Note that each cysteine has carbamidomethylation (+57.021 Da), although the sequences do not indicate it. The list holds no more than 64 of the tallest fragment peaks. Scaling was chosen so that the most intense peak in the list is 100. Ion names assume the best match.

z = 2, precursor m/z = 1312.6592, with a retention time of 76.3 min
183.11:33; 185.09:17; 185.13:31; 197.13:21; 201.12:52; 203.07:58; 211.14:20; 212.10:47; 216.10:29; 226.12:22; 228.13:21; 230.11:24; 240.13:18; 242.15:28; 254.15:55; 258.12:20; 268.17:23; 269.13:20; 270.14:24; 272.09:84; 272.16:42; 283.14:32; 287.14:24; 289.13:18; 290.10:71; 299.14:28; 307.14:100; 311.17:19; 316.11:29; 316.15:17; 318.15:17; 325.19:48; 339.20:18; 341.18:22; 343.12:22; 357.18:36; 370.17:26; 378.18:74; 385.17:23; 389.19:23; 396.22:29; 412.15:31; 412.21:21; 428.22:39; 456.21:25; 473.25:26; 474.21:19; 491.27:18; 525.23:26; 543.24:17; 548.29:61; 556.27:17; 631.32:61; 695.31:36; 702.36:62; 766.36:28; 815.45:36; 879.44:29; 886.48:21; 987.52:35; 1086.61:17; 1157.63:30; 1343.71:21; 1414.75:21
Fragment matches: 307.14: y(2) +CK; 378.18: y(3) +A; 491.27: y(4) +L; 548.29: y(5) +G; 695.31: y(6) +M[Oxidation]; 766.36: y(7) +A; 879.44: y(8) +L; 203.07: b(2) +SD; 290.10: b(3) +S; 474.21: b(5) +LA; 289.13: y(2)-H2O; 631.32: y(6)-CH4SO; 702.36: y(7)-CH4SO; 815.45: y(8)-CH4SO; 886.48: y(9)-CH4SO; 987.52: y(10)-CH4SO; 1157.63: y(12)-CH4SO; 1343.71: y(13)-CH4SO; 1414.75: y(14)-CH4SO; 272.09: b(3)-H2O; 385.17: b(4)-H2O; 456.21: b(5)-H2O; 543.24: b(6)-H2O; 212.10: int. ASA-H2O; 216.10: int. SAG; 230.11: int. ASA; 242.15: int. GLA; 254.15: int. SLA-H2O; 272.16: int. SLA; 287.14: int. ASAG; 316.15: int. DSL; 318.15: int. M[Oxidation]GL; 389.19: int. LAM[Oxidation]G
Peptide: SDSLASAGATSVVAWAVTALAM[Oxidation]GLACK, probability 0.90
Modifications: oxidation on M22
Chemical formula: C112H186N30O38S2
Theoretical neutral mass: 2623.2986 Da
Mass error: +2.0 ppm
Intensity explained: 61%
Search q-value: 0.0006
Precursor neutral mass: 2623.304 Da

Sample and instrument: Digestion of the proteins employed trypsin. Fragmented by HCD.